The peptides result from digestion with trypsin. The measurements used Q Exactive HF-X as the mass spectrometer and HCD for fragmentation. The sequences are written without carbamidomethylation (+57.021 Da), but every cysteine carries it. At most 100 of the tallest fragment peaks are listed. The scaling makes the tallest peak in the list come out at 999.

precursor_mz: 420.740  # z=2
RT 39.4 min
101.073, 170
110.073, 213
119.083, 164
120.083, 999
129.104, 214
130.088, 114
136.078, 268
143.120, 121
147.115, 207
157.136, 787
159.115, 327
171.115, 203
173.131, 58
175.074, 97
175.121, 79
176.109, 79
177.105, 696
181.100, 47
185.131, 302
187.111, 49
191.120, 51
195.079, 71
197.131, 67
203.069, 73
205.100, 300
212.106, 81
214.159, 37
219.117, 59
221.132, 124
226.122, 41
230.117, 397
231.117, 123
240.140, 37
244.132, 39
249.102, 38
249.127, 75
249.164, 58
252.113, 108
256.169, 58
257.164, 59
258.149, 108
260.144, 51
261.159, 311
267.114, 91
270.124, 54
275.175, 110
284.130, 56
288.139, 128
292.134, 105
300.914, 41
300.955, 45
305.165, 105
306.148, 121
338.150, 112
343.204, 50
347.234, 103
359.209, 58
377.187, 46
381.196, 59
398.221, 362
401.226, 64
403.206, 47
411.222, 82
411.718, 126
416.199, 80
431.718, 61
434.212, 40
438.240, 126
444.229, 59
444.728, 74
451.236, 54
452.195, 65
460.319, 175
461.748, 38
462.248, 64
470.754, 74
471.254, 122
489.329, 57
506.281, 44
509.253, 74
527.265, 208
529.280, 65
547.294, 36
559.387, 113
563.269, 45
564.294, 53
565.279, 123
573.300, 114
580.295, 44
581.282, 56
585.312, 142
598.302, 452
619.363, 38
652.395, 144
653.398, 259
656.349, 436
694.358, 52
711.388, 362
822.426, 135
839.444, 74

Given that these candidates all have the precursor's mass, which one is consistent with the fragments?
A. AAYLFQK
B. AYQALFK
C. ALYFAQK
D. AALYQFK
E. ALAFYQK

E

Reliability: firm, 99%
Fragment matches: 101.073 = Imm-Q; 120.083 = Imm-F; 129.104 = y1-H2O+; 130.088 = y1-NH3+; 136.078 = Imm-Y; 147.115 = y1+; 157.136 = a2+; 185.131 = b2+; 256.169 = b3+; 257.164 = y2-H2O+; 258.149 = y2-NH3+; 275.175 = y2+; 438.240 = y3+; 585.312 = y4+; 656.349 = y5+; 694.358 = b6+
Another precursor seems to contribute: IGFTQLAEHNK [z=3] - 171.115 = b2+; 261.159 = y2+; 398.221 = y3+; 527.265 = y4+; 547.294 = b5+; 598.302 = y5+; 711.388 = y6+; 839.444 = y7+